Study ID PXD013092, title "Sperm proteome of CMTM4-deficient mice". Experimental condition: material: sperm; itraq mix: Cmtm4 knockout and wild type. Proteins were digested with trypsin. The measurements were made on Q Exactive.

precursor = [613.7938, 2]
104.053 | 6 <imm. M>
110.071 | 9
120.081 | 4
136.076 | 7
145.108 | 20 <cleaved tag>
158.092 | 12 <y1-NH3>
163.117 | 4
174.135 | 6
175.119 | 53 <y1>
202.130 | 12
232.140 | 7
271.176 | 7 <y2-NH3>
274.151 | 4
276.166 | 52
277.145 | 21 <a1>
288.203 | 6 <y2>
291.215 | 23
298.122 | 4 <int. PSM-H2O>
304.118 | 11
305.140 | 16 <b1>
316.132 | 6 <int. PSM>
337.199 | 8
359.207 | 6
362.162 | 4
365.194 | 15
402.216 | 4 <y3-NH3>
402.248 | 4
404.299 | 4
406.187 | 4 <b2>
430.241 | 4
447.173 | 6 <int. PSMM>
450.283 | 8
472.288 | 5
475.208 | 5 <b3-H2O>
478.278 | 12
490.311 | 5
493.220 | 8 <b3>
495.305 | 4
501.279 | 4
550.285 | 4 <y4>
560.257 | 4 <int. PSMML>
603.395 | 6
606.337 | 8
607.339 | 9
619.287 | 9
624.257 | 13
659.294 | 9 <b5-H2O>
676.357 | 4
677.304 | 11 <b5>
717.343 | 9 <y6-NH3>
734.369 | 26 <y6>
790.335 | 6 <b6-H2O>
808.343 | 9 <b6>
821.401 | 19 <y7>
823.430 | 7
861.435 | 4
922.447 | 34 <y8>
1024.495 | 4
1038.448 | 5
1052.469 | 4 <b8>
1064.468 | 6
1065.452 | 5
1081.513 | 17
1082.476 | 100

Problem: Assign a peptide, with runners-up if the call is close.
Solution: [+144.1021]-C[+57.0215]TSPSMMLR
ID confidence: 0.99

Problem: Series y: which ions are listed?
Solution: y1, y2, y4, y6, y7 and y8.

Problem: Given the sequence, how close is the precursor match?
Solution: The calculated value is m/z 613.7942, and the resulting error is -0.7 ppm.

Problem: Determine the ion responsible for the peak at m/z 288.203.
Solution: That's y2 at m/z 288.203, in other words the last 2 residues (LR), charge 1+.

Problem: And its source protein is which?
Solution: Choline transporter-like protein 5 (Slc44a5, Q5RJI2), residues 94 to 102.